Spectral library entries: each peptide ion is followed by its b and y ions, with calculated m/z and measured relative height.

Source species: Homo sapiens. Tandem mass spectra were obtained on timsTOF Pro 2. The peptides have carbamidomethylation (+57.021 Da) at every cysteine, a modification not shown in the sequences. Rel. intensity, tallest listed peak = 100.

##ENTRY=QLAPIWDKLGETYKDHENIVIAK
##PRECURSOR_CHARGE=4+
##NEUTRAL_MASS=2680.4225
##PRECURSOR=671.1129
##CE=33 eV
313.1870 [55] (b3)
331.2340 [38] (y3)
462.2691 [57] (y8++)
476.7662 [100] (b8++)
519.7825 [52] (y9++)
523.3239 [48] (b5)
583.8300 [55] (y10++)
657.4294 [61] (y6)
665.3617 [27] (y11++)
715.8856 [71] (y12++)
758.3958 [62] (b13++)
786.4720 [46] (y7)
808.9175 [49] (y14++)
865.4596 [62] (y15++)
923.5309 [29] (y8)
929.5071 [34] (y16++)
1038.5579 [35] (y9)
1080.0602 [61] (y18++)
1136.6023 [59] (y19++)
1185.1287 [45] (y20++)

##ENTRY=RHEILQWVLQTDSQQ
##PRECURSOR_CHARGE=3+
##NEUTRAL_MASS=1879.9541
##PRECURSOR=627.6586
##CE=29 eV
275.1350 [17] (y2)
362.1670 [48] (y3)
389.2219 [28] (b6++)
477.1940 [24] (y4)
482.2616 [53] (b7++)
531.7958 [56] (b8++)
536.2939 [39] (b4)
578.2416 [35] (y5)
588.3378 [25] (b9++)
649.3780 [47] (b5)
652.3671 [45] (b10++)
702.8910 [40] (b11++)
706.3002 [27] (y6)
760.4044 [29] (b12++)
777.4366 [71] (b6)
803.9205 [48] (b13++)
819.3843 [40] (y7)
867.9497 [18] (b14++)
918.4527 [14] (y8)
963.5159 [22] (b7)
1062.5844 [100] (b8)
1104.5320 [22] (y9)
1175.6683 [11] (b9)
1303.7269 [11] (b10)

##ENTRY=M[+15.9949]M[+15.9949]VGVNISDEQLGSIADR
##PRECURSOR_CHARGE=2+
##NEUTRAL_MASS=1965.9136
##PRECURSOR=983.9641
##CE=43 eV
290.1459 [40] (y2)
361.1830 [90] (y3)
394.1465 [100] (b3)
451.1680 [96] (b4)
550.2364 [27] (b5)
561.2991 [41] (y5)
618.3206 [59] (y6)
664.2793 [46] (b6)
731.4046 [44] (y7)
777.3633 [68] (b7)
864.3954 [52] (b8)
988.5058 [46] (y9)
1103.5327 [36] (y10)
1190.5648 [44] (y11)
1236.5236 [34] (b11)
1303.6488 [45] (y12)
1349.6075 [11] (b12)
1417.6918 [23] (y13)

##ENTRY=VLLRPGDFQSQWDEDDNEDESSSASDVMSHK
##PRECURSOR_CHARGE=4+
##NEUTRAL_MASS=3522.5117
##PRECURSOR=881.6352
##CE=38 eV
371.2037 [48] (y3)
482.3449 [76] (b4)
513.7902 [91] (b9++)
601.3126 [50] (y5)
621.3355 [66] (b11++)
714.3751 [90] (b12++)
716.3396 [29] (y6)
751.4461 [71] (b7)
771.8886 [67] (b13++)
803.3716 [51] (y7)
869.3470 [66] (y16++)
893.9234 [100] (b15++)
898.5145 [88] (b8)
926.8605 [88] (y17++)
991.3818 [41] (y18++)
1026.5731 [57] (b9)
1048.8953 [68] (y19++)
1113.6051 [58] (b10)
1135.5048 [34] (y11)
1141.9349 [62] (y20++)
1205.9642 [92] (y21++)
1241.6637 [34] (b11)
1249.4802 [77] (y22++)

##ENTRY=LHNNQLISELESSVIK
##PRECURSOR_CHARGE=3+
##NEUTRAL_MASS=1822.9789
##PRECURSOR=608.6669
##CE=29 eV
496.2690 [53] (y9++)
525.2723 [100] (b9++)
533.3293 [27] (y5)
607.2947 [38] (b5)
662.3719 [66] (y6)
720.3787 [63] (b6)
775.4560 [42] (y7)
904.4986 [31] (y8)
991.5306 [39] (y9)

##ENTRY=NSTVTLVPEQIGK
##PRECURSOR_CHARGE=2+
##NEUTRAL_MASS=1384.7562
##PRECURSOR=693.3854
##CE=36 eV
616.3301 [22] (b6)
671.3723 [65] (y6)
770.4407 [43] (y7)
883.5247 [100] (y8)
984.5724 [50] (y9)
1083.6409 [33] (y10)

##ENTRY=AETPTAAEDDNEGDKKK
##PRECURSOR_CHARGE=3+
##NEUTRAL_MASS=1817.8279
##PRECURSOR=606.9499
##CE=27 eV
302.1347 [47] (b3)
571.2722 [31] (b6)
589.2702 [34] (y10++)
624.7888 [46] (y11++)
660.3073 [45] (y12++)
710.8312 [70] (y13++)
759.3575 [68] (y14++)
809.8814 [100] (y15++)
933.4636 [19] (y8)
1177.5331 [30] (y10)

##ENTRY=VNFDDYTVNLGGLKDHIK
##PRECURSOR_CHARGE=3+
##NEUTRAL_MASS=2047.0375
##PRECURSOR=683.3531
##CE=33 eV
214.1186 [25] (b2)
260.1969 [22] (y2)
361.1870 [20] (b3)
397.2558 [36] (y3)
434.2560 [78] (y8++)
476.2140 [22] (b4)
512.2827 [30] (y4)
547.8195 [52] (y10++)
591.2409 [18] (b5)
597.3537 [63] (y11++)
640.3777 [25] (y5)
647.8775 [91] (y12++)
729.4092 [42] (y13++)
754.3043 [19] (b6)
786.9227 [44] (y14++)
810.4832 [26] (y7)
844.4362 [100] (y15++)
855.3519 [14] (b7)
867.5047 [39] (y8)
917.9703 [57] (y16++)
974.9918 [36] (y17++)
980.5887 [27] (y9)
1068.4633 [45] (b9)
1094.6317 [14] (y10)
1193.7001 [16] (y11)
1687.8650 [31] (y15)

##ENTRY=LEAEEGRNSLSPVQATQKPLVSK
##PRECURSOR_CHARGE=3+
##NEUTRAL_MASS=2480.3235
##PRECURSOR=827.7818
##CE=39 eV
550.3271 [57] (y10++)
593.7886 [67] (b11++)
648.3877 [86] (y12++)
799.5036 [59] (y7)
900.5513 [51] (y8)
905.9501 [100] (b17++)
971.5884 [84] (y9)
1075.0660 [76] (b20++)
1099.5378 [72] (b10)
1099.6470 [40] (y10)
1186.5698 [49] (b11)
1382.6910 [37] (b13)